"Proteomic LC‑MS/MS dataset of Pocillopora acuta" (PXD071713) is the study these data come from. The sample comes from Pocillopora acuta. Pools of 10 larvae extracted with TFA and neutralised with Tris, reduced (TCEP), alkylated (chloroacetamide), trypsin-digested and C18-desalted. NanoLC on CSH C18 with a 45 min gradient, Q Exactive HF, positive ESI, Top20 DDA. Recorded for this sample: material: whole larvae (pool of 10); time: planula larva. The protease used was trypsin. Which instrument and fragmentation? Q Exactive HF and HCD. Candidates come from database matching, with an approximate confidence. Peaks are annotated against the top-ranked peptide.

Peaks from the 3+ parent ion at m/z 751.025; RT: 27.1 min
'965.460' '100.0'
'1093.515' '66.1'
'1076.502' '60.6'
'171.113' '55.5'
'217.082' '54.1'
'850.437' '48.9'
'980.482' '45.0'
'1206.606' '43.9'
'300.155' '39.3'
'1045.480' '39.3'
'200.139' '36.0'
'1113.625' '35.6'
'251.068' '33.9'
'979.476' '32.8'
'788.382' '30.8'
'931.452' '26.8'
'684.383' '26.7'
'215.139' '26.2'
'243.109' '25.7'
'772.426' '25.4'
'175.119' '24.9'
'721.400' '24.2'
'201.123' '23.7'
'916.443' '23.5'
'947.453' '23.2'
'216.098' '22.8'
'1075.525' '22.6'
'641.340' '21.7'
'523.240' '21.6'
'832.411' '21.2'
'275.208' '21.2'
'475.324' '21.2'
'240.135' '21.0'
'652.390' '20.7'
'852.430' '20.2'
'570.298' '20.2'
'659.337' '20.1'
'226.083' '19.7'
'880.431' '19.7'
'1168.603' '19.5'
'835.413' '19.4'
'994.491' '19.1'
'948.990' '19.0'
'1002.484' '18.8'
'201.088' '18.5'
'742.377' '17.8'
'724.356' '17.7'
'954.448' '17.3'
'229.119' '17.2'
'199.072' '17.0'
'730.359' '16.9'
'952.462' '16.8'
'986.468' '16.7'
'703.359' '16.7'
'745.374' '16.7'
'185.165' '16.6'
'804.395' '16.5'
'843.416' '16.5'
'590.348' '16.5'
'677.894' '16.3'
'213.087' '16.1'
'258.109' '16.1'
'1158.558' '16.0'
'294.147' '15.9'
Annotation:
275.208  y2 +KK
475.324  y4 +SL
590.348  y5 +D
721.400  y6 +M
850.437  y7 +E
965.460  y8 +D
1093.515  y9 +Q
1206.606  y10 +L
200.139  b2 +AK
570.298  b5 +QNQ
641.340  b6 +A
788.382  b7 +M(ox)
916.443  b8 +Q
1045.480  b9 +E
523.240  b9²⁺
1158.558  b10 +L
832.411  y7-H2O
947.453  y8-H2O
1075.525  y9-H2O
1076.502  y9-NH3
852.430  b8-CH4SO
Hits:
- AKQNQAM(ox)QELQDEMDSLKK	99%
Calculated monoisotopic mass: 2250.0620 Da; Cleavages seen: 13 of 18; From protein: Myosin motor domain-containing protein (pdam_00004233, A0A3M6UH47); Position in protein: 1180-1198; Residues whose order the peaks leave open: A1-K2, Q3-Q5, S16-L17